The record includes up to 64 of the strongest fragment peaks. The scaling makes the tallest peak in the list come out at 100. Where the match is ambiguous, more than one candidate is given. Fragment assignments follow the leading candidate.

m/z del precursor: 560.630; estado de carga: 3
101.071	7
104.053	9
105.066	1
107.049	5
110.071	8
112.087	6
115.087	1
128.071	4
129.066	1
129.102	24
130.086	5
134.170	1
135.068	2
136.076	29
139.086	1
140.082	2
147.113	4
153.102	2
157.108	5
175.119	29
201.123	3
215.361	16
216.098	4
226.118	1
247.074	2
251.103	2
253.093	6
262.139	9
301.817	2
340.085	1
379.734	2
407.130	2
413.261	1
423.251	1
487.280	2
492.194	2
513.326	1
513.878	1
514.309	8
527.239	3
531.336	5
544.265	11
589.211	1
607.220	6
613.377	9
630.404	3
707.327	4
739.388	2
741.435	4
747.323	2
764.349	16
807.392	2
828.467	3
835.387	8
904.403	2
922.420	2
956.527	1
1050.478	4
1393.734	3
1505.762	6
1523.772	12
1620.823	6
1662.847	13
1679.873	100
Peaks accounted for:
mz,ion
175.12,y1 +R
531.34,y4 +TVR
630.40,y5 +V
379.73,y6^2 +Q
423.25,y7^2 +S
487.28,y9^2 +GA
1523.77,y14
544.27,b5
707.33,b6 +Y
764.35,b7 +G
835.39,b8 +A
922.42,b9 +S
1050.48,b10 +Q
1505.76,b14
157.11,y1-H2O
413.26,y3-NH3
513.33,y4-H2O
514.31,y4-NH3
613.38,y5-NH3
741.44,y6-NH3
828.47,y7-NH3
956.53,y9-NH3
527.24,b5-NH3
747.32,b7-NH3
904.40,b9-H2O
807.39,a8
1679.87,p
129.07,internal AG
201.12,internal VT
216.10,internal SQ
101.07,Imm-Q
104.05,Imm-M
112.09,Imm-R-NH3
136.08,Imm-Y
Peptide call: RMAGQYGASQVTVRR (very high, 99%)
Modified residues: none
Monoisotopic mass: 1678.8686 Da
Cleavages seen: 9 of 14
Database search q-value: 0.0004
Organism: Synechocystis sp.
Neutral mass: 1678.868 Da

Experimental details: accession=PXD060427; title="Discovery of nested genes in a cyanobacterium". Sample from Synechocystis sp. PCC 6803. Sample details: strain: PCC 6803 wild type; material: cells; genotype: wild type carrying rhamnose-inducible FLAG-tagged protein plasmid; medium: CD medium, high-density cultivation; time: 24 h after rhamnose induction; extract: anti-FLAG co-immunoprecipitation eluate. Digestion protease: trypsin. Mass spectrometer: Q Exactive HF. Charge deconvolution was applied to those fragments whose charge was readable.